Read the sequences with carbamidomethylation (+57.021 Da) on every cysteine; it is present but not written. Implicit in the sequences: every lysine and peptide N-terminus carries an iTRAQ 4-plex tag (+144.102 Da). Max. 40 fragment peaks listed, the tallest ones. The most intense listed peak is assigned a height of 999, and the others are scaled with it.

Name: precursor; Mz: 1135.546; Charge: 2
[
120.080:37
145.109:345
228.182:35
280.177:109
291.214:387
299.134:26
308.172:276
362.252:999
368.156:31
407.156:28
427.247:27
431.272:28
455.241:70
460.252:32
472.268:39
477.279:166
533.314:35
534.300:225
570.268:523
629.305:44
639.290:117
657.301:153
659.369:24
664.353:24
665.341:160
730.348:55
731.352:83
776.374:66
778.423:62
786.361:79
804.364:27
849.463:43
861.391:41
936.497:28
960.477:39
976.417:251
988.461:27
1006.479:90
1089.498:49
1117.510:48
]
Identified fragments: y1 291.21 | y2 362.25 | y3 477.28 | y4 534.30 | y5 665.34 | y6 778.42 | y7 849.46 | y8 936.50 | b1 308.17 | b2 455.24 | b3 570.27 | b4 657.30 | b5 804.36 | b6 861.39 | b7 976.42 | b8 1089.50 | y3-NH3 460.25 | b4-H2O 639.29 | b5-H2O 786.36 | a1 280.18 | a2 427.25 | a4 629.31 | a5 776.37 | DSFG internal 407.16 | imm F 120.08 | cleaved tag 145.11
Peptide call: YFDSFGDLSSASAIMGN[Deamidated]AK (very high)
Mods: deamidation on N17
Elemental formula: C95[13C]6H152N22[15N]2O33S
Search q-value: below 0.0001
Residues the ladder does not order: S9-A11

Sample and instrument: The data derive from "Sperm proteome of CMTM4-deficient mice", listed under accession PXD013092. The sample material stems from Mus musculus. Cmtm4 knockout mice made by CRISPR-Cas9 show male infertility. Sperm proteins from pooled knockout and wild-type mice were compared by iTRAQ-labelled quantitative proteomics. Sample details: material: sperm; itraq mix: Cmtm4 knockout and wild type. Digest: trypsin. Analysis was carried out on Q Exactive.